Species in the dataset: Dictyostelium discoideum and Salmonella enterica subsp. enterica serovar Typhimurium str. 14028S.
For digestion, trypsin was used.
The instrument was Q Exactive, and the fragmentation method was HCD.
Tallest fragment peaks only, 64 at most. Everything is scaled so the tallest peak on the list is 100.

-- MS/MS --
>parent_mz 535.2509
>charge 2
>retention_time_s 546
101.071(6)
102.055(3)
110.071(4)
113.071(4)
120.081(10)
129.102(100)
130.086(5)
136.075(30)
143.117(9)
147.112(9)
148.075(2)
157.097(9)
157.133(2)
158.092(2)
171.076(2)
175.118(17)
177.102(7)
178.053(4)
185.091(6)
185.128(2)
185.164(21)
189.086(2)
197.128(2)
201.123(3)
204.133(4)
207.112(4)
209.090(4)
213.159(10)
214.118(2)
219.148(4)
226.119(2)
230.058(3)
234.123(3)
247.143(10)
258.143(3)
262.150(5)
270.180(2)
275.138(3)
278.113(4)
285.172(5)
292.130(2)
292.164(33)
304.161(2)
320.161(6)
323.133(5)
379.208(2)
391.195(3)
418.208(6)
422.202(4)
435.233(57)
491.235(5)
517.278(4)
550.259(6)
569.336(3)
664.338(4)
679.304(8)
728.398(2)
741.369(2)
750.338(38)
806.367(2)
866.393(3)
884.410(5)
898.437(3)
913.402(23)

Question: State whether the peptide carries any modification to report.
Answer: Yes, this peptide carries carbamidomethylation on the N-terminus.

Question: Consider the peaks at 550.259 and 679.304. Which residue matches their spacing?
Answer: They sit 129.045 apart, and that matches glutamate (E) (residue mass 129.043).

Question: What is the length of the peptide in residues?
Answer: The peptide is 8 residues long.

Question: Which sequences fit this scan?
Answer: [Carbamidomethyl]-VYAEDPYR
Probability correct: 90%

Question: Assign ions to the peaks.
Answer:
102.055 imm. E
129.102 a1
136.075 imm. Y
157.097 b1
158.092 y1-NH3
175.118 y1
292.164 a2
320.161 b2
391.195 b3
418.208 y3-NH3
435.233 y3
550.259 y4
679.304 y5
750.338 y6
913.402 y7

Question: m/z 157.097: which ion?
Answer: You are looking at b1 at m/z 157.097, which corresponds to the first residue (V), charge 1+.